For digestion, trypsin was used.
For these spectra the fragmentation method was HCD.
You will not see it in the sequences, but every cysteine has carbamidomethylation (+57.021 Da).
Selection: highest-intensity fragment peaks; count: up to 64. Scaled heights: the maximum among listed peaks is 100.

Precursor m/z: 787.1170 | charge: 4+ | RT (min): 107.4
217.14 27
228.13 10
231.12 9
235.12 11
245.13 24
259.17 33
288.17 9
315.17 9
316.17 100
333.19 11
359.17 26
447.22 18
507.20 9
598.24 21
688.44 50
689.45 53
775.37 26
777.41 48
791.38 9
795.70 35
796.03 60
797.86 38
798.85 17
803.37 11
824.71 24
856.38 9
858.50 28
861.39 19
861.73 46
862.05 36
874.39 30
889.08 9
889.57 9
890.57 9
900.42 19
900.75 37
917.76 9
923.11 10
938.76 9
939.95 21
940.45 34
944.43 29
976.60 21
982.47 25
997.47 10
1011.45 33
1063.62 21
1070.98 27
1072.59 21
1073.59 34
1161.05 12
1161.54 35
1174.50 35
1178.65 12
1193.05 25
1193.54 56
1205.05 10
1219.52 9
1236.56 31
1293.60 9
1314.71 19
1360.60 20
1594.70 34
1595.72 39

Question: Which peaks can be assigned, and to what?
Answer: y2 (333.19); y6 (874.39); y7 (1011.45); y8 (1174.50); y9 (1360.60); y11 (1594.70); y11++ (797.86); y14++ (939.95); y15++ (997.47); y16++ (1070.98); y18++ (1193.05); y18+++ (795.70); y19++ (1236.56); y19+++ (824.71); y21+++ (900.42); b3 (316.17); b4 (447.22); y6-H2O (856.38); y18-CH4SO++ (1161.05); a3 (288.17); int. VQS (315.17); int. MVQ (359.17); y18+++ isotope (796.03); y21+++ isotope (900.75); y14++ isotope (940.45); y18++ isotope (1193.54)

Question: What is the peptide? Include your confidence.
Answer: {"MAIMVQSPM(ox)FDGKVPHWYHFSCFWK": "secure, 98%"}

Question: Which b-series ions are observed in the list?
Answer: b3 and b4.

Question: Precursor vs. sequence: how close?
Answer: The theoretical value, m/z 787.1141, yields a relative error of +3.7 ppm.